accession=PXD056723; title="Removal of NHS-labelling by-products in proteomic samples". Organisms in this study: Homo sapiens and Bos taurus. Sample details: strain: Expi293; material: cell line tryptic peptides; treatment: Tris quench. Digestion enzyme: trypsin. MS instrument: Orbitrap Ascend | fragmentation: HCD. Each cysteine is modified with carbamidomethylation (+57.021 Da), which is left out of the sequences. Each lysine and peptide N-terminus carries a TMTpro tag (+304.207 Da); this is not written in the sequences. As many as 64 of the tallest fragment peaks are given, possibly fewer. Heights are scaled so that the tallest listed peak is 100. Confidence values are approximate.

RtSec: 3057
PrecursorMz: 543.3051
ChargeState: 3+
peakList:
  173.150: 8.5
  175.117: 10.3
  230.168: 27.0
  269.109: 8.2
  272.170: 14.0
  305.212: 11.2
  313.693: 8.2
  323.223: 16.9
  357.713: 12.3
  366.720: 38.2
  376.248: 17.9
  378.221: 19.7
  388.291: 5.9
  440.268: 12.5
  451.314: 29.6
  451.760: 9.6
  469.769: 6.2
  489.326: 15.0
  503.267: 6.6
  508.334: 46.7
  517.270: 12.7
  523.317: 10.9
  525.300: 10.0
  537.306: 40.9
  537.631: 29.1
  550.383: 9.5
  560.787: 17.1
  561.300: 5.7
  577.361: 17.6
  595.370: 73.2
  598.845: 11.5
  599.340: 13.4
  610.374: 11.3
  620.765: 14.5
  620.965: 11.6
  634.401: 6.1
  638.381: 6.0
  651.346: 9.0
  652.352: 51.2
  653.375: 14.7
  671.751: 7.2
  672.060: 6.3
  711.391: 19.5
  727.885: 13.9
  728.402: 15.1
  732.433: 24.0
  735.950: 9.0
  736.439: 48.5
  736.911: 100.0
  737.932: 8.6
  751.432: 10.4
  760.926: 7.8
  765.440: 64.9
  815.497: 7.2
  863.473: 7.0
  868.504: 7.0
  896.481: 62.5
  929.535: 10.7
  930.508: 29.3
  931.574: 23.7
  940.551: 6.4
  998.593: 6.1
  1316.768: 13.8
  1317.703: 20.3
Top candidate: AFELMHSGK (99%)
Modifications: only the fixed ones
Molecular formula: C61[13C]14H120N14[15N]4O19S
Theoretical neutral mass: 1626.9049 Da
Precursor mass error: -7.0 ppm
Bond coverage: 8 of 8
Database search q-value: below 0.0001
Stretches of unproven order: none
Peak identities: 305.212 cleaved tag; 357.713 y4-H2O^2+; 366.720 y4^2+; 376.248 b1; 451.314 y1; 508.334 y2; 517.270 b6^2+; 523.317 b2; 537.306 precursor-H2O^3+; 537.631 precursor-NH3^3+; 560.787 b7^2+; 577.361 y3-H2O; 595.370 y3; 652.352 b3; 732.433 y4; 765.440 b4; 863.473 y5; 896.481 b5